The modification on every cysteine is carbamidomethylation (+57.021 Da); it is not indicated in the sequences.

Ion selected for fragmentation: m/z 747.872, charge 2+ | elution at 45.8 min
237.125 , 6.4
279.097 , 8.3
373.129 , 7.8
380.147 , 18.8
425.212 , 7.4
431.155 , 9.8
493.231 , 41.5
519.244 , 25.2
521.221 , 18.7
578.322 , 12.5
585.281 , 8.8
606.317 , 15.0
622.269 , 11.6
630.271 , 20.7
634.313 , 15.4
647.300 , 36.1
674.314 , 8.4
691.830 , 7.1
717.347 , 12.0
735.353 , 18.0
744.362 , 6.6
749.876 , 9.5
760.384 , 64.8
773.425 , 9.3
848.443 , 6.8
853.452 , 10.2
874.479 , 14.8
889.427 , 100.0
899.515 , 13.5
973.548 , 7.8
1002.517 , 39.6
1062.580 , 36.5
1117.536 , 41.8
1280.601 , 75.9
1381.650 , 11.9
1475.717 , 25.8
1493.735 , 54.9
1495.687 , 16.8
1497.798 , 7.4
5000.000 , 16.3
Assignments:
519.244	y4
647.300	y5
760.384	y6
889.427	y7
1002.517	y8
1117.536	y9
1280.601	y10
1381.650	y11
493.231	b4
606.317	b5
735.353	b6
848.443	b7
630.271	y5-17
717.347	b6-18
578.322	a5
279.097	internal YD
380.147	internal TYD
521.221	internal YDIE
Potential peptides: {"ITYDIEIQNEEK": "65%", "ITYDIELQNEEK": "35%"}

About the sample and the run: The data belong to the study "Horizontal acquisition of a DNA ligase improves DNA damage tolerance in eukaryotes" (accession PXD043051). Sample species: Adineta vaga. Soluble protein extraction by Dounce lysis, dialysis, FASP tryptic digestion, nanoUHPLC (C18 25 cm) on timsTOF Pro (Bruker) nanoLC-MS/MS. The sample: material: whole animal soluble protein extract. Digest: trypsin. The instrument was timsTOF Pro.